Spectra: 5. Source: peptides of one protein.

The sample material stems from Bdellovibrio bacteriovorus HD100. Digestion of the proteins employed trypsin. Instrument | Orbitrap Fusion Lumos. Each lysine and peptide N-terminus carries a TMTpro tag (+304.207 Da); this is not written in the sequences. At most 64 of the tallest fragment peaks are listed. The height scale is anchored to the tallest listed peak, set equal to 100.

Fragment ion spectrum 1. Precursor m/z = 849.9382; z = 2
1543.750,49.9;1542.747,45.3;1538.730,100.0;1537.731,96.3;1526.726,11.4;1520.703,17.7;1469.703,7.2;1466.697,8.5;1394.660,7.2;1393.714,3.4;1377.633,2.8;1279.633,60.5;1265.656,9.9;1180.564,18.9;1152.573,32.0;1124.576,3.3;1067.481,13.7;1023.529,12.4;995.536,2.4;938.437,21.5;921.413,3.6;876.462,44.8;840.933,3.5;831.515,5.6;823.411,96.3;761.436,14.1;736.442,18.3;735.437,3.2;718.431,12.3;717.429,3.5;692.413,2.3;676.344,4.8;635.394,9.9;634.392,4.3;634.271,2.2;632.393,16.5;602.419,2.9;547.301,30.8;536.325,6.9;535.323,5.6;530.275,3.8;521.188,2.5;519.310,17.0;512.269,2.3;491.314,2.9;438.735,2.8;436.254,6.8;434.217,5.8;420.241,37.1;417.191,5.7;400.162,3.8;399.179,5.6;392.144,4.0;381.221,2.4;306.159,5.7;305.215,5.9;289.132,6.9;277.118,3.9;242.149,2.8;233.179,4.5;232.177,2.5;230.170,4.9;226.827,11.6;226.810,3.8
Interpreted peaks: 306.16: y(2) +MR; 434.22: y(3) +Q; 547.30: y(4) +I; 676.34: y(5) +E; 823.41: y(6) +F; 938.44: y(7) +D; 1067.48: y(8) +E; 1180.56: y(9) +L; 1279.63: y(10) +V; 420.24: b(1) +D; 519.31: b(2) +V; 632.39: b(3) +L; 761.44: b(4) +E; 876.46: b(5) +D; 1023.53: b(6) +F; 1152.57: b(7) +E; 1265.66: b(8) +I; 1393.71: b(9) +Q; 289.13: y(2)-NH3; 417.19: y(3)-NH3; 530.28: y(4)-NH3; 921.41: y(7)-NH3; 491.31: a(2); 995.54: a(6); 1124.58: a(7); 840.93: p-H2O^2+; 242.15: IQ internal; 277.12: FE internal; 392.14: EDF internal; 521.19: EDFE internal; 305.22: cleaved tag
Putative IDs:
1. DVLEDFEIQMR - 0.99

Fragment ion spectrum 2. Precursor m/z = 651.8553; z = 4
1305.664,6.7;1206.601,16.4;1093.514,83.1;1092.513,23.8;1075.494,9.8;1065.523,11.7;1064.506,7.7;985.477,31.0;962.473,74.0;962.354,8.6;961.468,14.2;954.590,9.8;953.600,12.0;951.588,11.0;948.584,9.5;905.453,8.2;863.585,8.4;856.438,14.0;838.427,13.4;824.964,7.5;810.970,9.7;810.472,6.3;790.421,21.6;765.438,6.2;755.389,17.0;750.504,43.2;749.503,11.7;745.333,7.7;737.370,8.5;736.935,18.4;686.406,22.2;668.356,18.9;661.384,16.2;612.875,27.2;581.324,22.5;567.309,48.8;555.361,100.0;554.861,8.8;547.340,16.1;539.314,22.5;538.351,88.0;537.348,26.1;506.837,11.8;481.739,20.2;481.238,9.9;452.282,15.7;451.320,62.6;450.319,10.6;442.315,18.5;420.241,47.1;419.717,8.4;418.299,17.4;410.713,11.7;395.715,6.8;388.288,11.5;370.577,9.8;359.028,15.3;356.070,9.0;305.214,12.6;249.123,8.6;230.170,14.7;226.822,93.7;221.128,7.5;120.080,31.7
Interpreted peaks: 451.32: y(1) +K; 442.32: y(2)^2+ +K; 506.84: y(3)^2+ +E; 555.36: y(4)^2+ +P; 370.58: y(4)^3+; 612.88: y(5)^2+ +D; 686.41: y(6)^2+ +F; 736.94: y(7)^2+ +T; 810.47: y(8)^2+ +F; 452.28: b(1) +F; 581.32: b(2) +E; 668.36: b(3) +S; 755.39: b(4) +S; 856.44: b(5) +T; 985.48: b(6) +E; 838.43: b(5)-H2O; 120.08: immonium F; 305.21: cleaved tag; 810.97: y(8)^2+ isotope
Putative IDs:
1. FESSTEFTFDPEKK - 0.99

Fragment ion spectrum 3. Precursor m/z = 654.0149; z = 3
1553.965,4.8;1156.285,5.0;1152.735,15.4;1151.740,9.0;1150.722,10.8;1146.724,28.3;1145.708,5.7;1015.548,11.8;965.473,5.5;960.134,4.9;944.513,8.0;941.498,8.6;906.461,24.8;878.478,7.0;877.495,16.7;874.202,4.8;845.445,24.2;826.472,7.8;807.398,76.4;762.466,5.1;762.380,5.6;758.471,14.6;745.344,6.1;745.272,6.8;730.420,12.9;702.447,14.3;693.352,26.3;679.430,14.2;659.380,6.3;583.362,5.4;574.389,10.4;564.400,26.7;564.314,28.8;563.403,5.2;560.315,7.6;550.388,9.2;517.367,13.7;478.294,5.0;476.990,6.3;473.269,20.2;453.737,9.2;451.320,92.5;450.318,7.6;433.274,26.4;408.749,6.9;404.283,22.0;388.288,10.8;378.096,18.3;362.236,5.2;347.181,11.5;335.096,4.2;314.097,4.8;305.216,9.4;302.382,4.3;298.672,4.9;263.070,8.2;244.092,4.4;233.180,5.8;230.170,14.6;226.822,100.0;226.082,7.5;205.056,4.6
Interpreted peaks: 451.32: y(1) +K; 564.40: y(2) +L; 679.43: y(3) +D; 826.47: y(4) +M[+15.9949]; 941.50: y(5) +D; 362.24: b(1) +G; 433.27: b(2) +A; 564.31: b(3) +M; 693.35: b(4) +E; 807.40: b(5) +N; 906.46: b(6) +V; 762.47: y(4)-CH4SO; 877.50: y(5)-CH4SO; 878.48: a(6); 378.10: DM[+15.9949]D internal; 305.22: cleaved tag
Putative IDs:
1. GAMENVIDM[+15.9949]DLK - 0.99
Probably mixed in: VIGQNEAVDAVSNAIR, 3+, precursor 654.03. Ions: 517.37: b(2); 560.32: y(5); 574.39: b(3); 659.38: y(6); 702.45: b(4); 730.42: y(7); 845.45: y(8); 944.51: y(9); 1015.55: y(10)

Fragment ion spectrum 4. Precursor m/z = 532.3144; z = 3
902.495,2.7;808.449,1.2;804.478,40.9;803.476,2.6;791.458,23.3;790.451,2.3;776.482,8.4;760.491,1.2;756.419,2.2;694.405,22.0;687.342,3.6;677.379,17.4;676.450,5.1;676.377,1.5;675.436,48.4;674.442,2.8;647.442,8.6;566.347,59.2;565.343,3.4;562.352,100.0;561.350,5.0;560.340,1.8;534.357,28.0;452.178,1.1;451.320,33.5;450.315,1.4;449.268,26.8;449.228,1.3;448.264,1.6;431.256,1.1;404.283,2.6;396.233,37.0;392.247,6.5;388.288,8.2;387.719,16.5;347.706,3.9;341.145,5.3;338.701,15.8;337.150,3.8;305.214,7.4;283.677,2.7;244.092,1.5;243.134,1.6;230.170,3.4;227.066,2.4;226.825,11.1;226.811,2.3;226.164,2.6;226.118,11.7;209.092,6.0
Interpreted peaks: 451.32: y(1) +K; 226.16: y(1)^2+; 566.35: y(2) +D; 283.68: y(2)^2+; 694.41: y(3) +Q; 347.71: y(3)^2+; 791.46: y(4) +P; 396.23: y(4)^2+; 392.25: b(1) +S; 449.27: b(2) +G; 562.35: b(3) +L; 675.44: b(4) +I; 804.48: b(5) +E; 677.38: y(3)-NH3; 338.70: y(3)-H2O^2+; 387.72: y(4)-NH3^2+; 902.50: y(5)-H2O; 431.26: b(2)-H2O; 534.36: a(3); 647.44: a(4); 776.48: a(5); 226.12: PQ internal; 243.13: IE internal; 244.09: QD internal; 341.15: PQD internal; 305.21: cleaved tag
Putative IDs:
1. SGLIEPQDK - 0.99

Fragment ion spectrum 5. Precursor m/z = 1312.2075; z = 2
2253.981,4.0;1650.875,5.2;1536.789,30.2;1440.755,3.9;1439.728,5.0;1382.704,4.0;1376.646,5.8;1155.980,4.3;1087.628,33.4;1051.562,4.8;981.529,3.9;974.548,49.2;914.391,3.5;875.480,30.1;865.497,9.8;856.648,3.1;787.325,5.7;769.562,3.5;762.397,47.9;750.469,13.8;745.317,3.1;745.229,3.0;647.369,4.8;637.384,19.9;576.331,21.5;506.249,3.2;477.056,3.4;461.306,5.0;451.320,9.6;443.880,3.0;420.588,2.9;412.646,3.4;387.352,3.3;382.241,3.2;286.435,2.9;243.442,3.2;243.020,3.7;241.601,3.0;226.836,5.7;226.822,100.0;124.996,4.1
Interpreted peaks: 451.32: y(1) +K; 637.38: y(3) +GE; 750.47: y(4) +I; 865.50: y(5) +D; 1051.56: y(7) +AD; 1382.70: y(10) +PFS; 1439.73: y(11) +G; 1536.79: y(12) +P; 461.31: b(2) +GV; 576.33: b(3) +D; 647.37: b(4) +A; 762.40: b(5) +D; 875.48: b(6) +I; 974.55: b(7) +V; 1087.63: b(8) +L
Putative IDs:
1. GVDADIVLPGPFSADDIGEK - 0.99

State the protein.
Tail-specific protease (prc, Q6MP94).

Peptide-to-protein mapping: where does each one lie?
FESSTEFTFDPEKK (131-144), DVLEDFEIQMR (223-233), SGLIEPQDK (264-272), GAMENVIDMDLK (281-292), GVDADIVLPGPFSADDIGEK (518-537).

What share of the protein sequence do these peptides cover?
Residue count: 66 covered of 673 total (10%).